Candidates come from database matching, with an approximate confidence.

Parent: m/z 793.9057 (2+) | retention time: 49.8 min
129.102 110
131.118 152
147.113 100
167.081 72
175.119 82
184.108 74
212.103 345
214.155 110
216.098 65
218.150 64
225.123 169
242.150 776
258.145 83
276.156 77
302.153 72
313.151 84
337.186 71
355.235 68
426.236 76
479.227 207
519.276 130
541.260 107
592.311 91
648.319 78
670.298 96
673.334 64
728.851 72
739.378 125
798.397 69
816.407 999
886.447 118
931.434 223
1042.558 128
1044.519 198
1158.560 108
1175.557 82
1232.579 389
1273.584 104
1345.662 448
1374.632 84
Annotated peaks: 147.113 y1 +K, 276.156 y2 +E, 519.276 y4 +KD, 648.319 y5 +E, 816.407 y7 +PA, 931.434 y8 +D, 1044.519 y9 +L, 1175.557 y10 +M, 1232.579 y11 +G, 1345.662 y12 +L, 673.334 y12++, 242.150 b2 +IQ, 355.235 b3 +L, 129.102 y1-H2O, 258.145 y2-H2O, 798.397 y7-H2O, 728.851 y13-NH3++, 225.123 b2-NH3, 214.155 a2, 302.153 LGM internal, 426.236 PAEK internal, 541.260 PAEKD internal, 670.298 PAEKDE internal
Best match: IQLGMLDPAEKDEK
How sure: almost certain, 99%
Close rivals: -
Modified residues: none
Elemental formula: C68H115N17O24S
Backbone bonds with an ion: 10 of 13
Precursor neutral mass: 1585.797 Da
Order not fixed by the main ion series: I1-Q2, P8-A9, K11-D12

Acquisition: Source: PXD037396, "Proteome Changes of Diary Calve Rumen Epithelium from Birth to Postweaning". Material from Bos taurus was analysed. Sample details: strain: Holstein; material: rumen epithelium. The protease here was trypsin. How were the spectra acquired? On Q Exactive HF, using HCD.